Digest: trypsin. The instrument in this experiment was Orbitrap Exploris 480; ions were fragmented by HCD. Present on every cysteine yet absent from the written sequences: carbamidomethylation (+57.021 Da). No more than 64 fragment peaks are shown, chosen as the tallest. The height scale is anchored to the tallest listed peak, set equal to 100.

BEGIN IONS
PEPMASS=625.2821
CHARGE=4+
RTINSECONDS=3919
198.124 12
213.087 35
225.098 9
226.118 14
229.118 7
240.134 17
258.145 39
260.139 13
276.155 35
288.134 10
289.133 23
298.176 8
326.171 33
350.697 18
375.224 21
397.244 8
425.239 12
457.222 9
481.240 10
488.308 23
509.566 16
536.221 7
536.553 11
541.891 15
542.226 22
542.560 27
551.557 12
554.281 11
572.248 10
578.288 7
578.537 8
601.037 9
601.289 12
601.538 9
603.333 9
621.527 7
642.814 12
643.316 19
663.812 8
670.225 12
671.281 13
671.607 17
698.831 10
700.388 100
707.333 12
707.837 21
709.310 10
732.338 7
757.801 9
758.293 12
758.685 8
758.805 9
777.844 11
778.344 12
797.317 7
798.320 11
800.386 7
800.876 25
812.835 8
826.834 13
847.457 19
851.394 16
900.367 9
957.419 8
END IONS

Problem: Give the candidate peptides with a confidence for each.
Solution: KCS(ph)VDKTWEGQDHFPDIVEK
Estimated confidence: secure, 99%

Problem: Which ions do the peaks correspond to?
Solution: y2 = 276.155, y3 = 375.224, y4 = 488.308, y5 = 603.333, y6 = 700.388, y6 2+ = 350.697, y7 = 847.457, y11 2+ = 642.814, y12 2+ = 707.333, b2 = 289.133, b5 = 670.225, b6 = 798.320, b12 2+ = 757.801, y2-H2O = 258.145, b4-H3PO4 = 457.222, b4-H3PO4 2+ = 229.118, b5-H3PO4 = 572.248, int(PDI) = 326.171, int(PDIV) = 425.239, int(PDIVE) = 554.281, y11 2+ 13C = 643.316

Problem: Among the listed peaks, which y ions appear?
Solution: y2, y3, y4, y5, y6, y7, y11 and y12.